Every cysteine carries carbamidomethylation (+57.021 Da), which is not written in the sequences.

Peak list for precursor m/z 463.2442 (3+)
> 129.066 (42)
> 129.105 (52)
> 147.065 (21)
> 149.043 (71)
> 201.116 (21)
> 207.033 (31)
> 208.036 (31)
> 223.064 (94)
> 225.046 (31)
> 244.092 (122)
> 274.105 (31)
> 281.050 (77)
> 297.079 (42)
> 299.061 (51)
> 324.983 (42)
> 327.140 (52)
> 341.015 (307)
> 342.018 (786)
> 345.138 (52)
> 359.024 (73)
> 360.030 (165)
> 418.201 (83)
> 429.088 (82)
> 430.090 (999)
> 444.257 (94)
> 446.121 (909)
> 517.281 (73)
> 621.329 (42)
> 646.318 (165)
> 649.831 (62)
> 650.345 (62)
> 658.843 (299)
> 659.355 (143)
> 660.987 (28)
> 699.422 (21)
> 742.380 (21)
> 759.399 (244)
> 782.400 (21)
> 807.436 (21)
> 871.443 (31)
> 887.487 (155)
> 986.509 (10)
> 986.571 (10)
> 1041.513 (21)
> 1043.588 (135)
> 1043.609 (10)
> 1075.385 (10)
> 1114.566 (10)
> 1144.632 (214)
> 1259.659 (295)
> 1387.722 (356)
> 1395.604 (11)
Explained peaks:
418.201  y3 +NER
517.281  y4 +V
646.318  y5 +E
759.399  y6 +L
887.487  y7 +K
444.257  y7(2+)
986.571  y8 +V
1043.588  y9 +G
1144.632  y10 +T
1259.659  y11 +D
658.843  y12(2+) +G
129.066  b2 +AG
244.092  b3 +D
345.138  b4 +T
871.443  b9
742.380  y6-17
621.329  y11-18(2+)
649.831  y12-18(2+)
1387.722  p
274.105  int GDT
Top hit: AGDTGVKLEVNER [99%]
PTMs: none | Theoretical neutral mass: 1386.7103 Da | Mass error: +0.3 ppm | Matched intensity: 37% | Backbone bonds with an ion: 10 of 12 | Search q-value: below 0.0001 | From protein: Huntingtin-interacting protein 1 (HIP1, A0A0B8RZH9) | Protein positions: 783-795 | Species: Sus scrofa

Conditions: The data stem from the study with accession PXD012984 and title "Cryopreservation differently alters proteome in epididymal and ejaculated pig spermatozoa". The sample was prepared from Sus scrofa domesticus. Recorded for this sample: material: spermatozoa. The digesting enzyme was trypsin. The mass spectrometer was TripleTOF 5600.